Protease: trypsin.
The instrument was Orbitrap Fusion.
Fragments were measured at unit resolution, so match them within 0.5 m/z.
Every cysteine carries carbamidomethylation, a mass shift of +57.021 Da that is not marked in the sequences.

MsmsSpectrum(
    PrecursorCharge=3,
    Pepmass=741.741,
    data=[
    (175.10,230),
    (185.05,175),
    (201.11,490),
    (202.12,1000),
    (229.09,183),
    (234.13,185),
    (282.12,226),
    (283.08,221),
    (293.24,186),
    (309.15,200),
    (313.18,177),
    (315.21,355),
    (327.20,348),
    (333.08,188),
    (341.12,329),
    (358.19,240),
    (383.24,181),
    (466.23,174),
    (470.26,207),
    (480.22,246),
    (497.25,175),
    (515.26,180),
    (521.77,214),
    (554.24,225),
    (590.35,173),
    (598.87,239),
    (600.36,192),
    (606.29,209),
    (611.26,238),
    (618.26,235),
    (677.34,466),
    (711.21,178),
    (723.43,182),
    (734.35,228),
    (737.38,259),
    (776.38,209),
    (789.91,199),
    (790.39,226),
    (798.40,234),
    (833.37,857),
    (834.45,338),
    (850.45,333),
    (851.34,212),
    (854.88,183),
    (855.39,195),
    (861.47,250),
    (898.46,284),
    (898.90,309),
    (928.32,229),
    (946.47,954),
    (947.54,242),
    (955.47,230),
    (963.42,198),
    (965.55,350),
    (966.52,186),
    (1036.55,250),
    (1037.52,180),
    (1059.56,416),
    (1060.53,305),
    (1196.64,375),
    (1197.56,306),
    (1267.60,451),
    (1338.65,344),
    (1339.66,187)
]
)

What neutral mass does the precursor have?
Applying (m/z − 1.00728) × 3 yields 2222.201 Da.

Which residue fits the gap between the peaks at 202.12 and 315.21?
The interval measures 113.09 and matches leucine or isoleucine (L/I), residue mass 113.08.

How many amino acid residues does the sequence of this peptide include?
21 residues.

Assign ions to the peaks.
y1 at 175.10, y5 at 590.35, y6 at 677.34, y7 at 776.38, y8 at 833.37, y9 at 946.47, y10 at 1059.56, y11 at 1196.64, y11++ at 598.87, y12 at 1267.60, y13 at 1338.65, y14++ at 734.35, y15++ at 798.40, y16++ at 855.39, y17++ at 898.90, y18++ at 955.47, b2 at 202.12, b3 at 315.21, b5 at 515.26, b2-NH3 at 185.05, b5-H2O at 497.25, b6-NH3 at 611.26, a6 at 600.36, y8 M+1 at 834.45, y9 M+1 at 947.54, y10 M+1 at 1060.53, y11 M+1 at 1197.56, y13 M+1 at 1339.66

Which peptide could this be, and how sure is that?
1. SNLLSIQEAAHLLGVSSNTLR (0.99)

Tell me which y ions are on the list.
y1, y5, y6, y7, y8, y9, y10, y11, y12, y13, y14, y15, y16, y17 and y18.